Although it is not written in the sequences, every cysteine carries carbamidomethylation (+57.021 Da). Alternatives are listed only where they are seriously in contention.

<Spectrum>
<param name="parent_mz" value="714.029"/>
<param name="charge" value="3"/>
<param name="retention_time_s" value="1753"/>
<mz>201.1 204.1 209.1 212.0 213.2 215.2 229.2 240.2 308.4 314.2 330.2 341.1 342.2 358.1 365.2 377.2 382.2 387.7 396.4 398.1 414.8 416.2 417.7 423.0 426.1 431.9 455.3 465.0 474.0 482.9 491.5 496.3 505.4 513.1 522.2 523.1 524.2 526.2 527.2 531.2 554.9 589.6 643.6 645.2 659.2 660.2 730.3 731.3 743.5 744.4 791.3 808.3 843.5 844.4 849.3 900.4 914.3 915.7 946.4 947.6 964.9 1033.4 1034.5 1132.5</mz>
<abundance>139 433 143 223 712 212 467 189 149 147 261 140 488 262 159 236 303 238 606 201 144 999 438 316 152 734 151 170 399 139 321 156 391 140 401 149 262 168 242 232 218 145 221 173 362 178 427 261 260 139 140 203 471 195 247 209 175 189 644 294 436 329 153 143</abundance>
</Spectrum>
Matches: {"LVEIAEKEDAQAIAHGCTGK": 0.99}
Modifications: only the fixed ones; Source protein: Argininosuccinate synthase (argG, O34347); Residues: 102-121; Protein's organism: Bacillus subtilis; Residues the ladder does not order: L1-V2, K7-Q11, A12-I13, C17-T18, G19-K20
Annotation:
y2: 204.1
b2: 213.2
a3: 314.2
y6^2: 330.2
b3: 342.2
b4: 455.3
y4: 465.0
y5: 522.2
y5+i: 523.1
b5: 526.2
y6: 659.2
y6+i: 660.2
y7: 730.3
y7+i: 731.3
y14^2: 743.5
y15^2: 808.3
y16^2 or y8: 843.5
y17^2: 900.4
y9: 914.3
y18^2: 964.9

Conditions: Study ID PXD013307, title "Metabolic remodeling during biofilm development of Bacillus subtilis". organism=Bacillus subtilis subsp. subtilis NCIB 3610 = ATCC 6051 = DSM 10. The sample: strain: NCIB 3610; material: pellicle biofilm cells; time: 32 h. Digest: trypsin. The technique used to fragment the peptides was HCD. Fragments were measured at unit resolution, so match them within 0.5 m/z.